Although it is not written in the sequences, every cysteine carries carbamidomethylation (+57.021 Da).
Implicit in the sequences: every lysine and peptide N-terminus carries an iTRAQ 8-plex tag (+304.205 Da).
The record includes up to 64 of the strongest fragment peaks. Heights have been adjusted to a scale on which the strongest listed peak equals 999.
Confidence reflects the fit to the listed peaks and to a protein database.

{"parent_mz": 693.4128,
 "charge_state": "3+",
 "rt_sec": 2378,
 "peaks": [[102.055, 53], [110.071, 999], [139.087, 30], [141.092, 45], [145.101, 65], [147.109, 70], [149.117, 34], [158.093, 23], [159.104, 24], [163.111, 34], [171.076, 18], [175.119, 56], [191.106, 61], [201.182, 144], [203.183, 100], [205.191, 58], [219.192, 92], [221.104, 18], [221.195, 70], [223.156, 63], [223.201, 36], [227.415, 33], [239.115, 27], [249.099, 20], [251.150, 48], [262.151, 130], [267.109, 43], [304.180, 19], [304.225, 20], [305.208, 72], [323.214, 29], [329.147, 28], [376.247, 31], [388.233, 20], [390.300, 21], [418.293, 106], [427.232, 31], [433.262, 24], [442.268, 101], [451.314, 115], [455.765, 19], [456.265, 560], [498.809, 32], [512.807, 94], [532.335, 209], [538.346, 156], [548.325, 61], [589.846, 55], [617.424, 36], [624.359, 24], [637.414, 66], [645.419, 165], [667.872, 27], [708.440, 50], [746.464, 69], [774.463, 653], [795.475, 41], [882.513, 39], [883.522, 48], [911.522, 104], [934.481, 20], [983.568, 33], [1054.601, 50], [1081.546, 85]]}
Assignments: 102.055 = imm(E) | 110.071 = imm(H) | 223.156 = internal-HI-CO | 251.150 = internal-HI | 267.109 = internal-EH | 305.208 = cleaved tag | 390.300 = a1 | 418.293 = b1 | 451.314 = y1 | 456.265 = b5^2 | 512.807 = b6^2 | 532.335 = b2 | 538.346 = y2 | 548.325 = b7^2 | 589.846 = b8-H2O^2 | 617.424 = a3 | 637.414 = y3 | 645.419 = b3 | 708.440 = y4 | 746.464 = a4 | 774.463 = b4 | 795.475 = y5 | 882.513 = y6 | 883.522 = a5 | 911.522 = b5 | 983.568 = y7 | 1054.601 = y8
Candidate: LNLEHIATSSAVSK (high)
Mods: only the fixed ones
Theoretical neutral mass: 2077.1993 Da
Mass error: +8.3 ppm
Share of listed intensity explained: 70%
Bonds covered: 13 of 13
Precursor neutral mass: 2077.217 Da
Residues whose order the peaks leave open: none

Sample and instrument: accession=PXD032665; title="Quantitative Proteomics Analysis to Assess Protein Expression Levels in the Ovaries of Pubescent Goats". The sample analysed here came from Capra hircus. Conditions of this sample: strain: Anhui white goat; material: ovary; itraq mix: prepubertal and pubertal ovaries. The peptides result from digestion with trypsin. Measured on Q Exactive HF.